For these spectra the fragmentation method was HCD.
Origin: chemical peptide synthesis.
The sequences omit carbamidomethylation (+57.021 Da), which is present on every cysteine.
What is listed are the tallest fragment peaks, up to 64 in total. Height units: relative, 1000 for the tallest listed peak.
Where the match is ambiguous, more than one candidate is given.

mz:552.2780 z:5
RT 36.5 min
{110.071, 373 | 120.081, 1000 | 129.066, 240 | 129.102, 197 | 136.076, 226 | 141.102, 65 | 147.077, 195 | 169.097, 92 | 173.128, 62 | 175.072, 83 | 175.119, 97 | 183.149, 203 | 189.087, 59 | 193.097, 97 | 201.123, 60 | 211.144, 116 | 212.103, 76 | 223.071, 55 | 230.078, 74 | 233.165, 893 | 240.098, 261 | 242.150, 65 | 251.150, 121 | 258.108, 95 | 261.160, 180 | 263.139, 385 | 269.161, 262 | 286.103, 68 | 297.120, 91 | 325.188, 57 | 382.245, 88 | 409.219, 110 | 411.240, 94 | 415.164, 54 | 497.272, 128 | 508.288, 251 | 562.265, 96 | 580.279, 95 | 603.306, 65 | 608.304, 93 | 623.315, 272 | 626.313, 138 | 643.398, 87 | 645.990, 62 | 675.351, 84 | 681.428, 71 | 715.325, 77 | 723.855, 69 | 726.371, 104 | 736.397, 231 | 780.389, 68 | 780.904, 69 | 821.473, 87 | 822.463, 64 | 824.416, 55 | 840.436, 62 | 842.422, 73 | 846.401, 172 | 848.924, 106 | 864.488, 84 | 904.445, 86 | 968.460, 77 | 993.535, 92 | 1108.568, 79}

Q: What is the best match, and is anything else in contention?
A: FISSEQLQQHLNSHDEKLDVFSR, firm

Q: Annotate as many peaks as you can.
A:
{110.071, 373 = H immonium | 120.081, 1000 = F immonium | 129.066, 240 = unassigned | 129.102, 197 = unassigned | 136.076, 226 = unassigned | 141.102, 65 = unassigned | 147.077, 195 = internal SS-28 | 169.097, 92 = unassigned | 173.128, 62 = internal IS-28 | 175.072, 83 = internal SS | 175.119, 97 = y1 | 183.149, 203 = unassigned | 189.087, 59 = unassigned | 193.097, 97 = unassigned | 201.123, 60 = internal IS | 211.144, 116 = unassigned | 212.103, 76 = unassigned | 223.071, 55 = unassigned | 230.078, 74 = unassigned | 233.165, 893 = a2 | 240.098, 261 = internal EQ-18 | 242.150, 65 = internal QL | 251.150, 121 = internal HL | 258.108, 95 = internal EQ | 261.160, 180 = b2 | 263.139, 385 = unassigned | 269.161, 262 = unassigned | 286.103, 68 = unassigned | 297.120, 91 = unassigned | 325.188, 57 = unassigned | 382.245, 88 = unassigned | 409.219, 110 = y3 | 411.240, 94 = unassigned | 415.164, 54 = unassigned | 497.272, 128 = y8^2 | 508.288, 251 = y4 | 562.265, 96 = unassigned | 580.279, 95 = unassigned | 603.306, 65 = unassigned | 608.304, 93 = unassigned | 623.315, 272 = y5 | 626.313, 138 = unassigned | 643.398, 87 = unassigned | 645.990, 62 = unassigned | 675.351, 84 = unassigned | 681.428, 71 = unassigned | 715.325, 77 = unassigned | 723.855, 69 = y12^2 | 726.371, 104 = unassigned | 736.397, 231 = y6 | 780.389, 68 = y13^2 | 780.904, 69 = unassigned | 821.473, 87 = unassigned | 822.463, 64 = unassigned | 824.416, 55 = unassigned | 840.436, 62 = unassigned | 842.422, 73 = unassigned | 846.401, 172 = unassigned | 848.924, 106 = y14^2 | 864.488, 84 = y7 | 904.445, 86 = y15-17^2 | 968.460, 77 = y16-17^2 | 993.535, 92 = y8 | 1108.568, 79 = y9}

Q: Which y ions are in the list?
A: y1, y3, y4, y5, y6, y7, y8, y9, y12, y13 and y14.

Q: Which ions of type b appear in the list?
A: b2.

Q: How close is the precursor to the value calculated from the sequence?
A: The deviation from the calculated m/z of 552.2776 is +0.7 ppm.